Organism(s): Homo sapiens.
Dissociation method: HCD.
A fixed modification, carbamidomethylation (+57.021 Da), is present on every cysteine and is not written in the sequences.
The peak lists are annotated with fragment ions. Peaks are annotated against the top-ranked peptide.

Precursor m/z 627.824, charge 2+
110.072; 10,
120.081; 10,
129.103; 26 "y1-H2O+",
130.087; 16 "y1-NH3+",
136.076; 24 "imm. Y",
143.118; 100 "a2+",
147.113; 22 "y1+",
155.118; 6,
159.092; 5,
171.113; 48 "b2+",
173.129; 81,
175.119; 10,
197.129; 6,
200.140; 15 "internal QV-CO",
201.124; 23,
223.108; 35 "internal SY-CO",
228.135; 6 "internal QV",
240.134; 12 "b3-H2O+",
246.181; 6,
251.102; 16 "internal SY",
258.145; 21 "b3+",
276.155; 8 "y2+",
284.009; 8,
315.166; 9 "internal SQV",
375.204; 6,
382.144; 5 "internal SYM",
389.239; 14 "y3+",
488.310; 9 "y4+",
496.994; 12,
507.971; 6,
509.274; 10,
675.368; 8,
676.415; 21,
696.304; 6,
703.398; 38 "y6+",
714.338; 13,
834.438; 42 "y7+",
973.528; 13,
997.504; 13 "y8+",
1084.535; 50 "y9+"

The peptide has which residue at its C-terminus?
Lysine, K.

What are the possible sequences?
#1 AVSYMSQVLEK [99%]

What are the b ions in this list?
b2 and b3.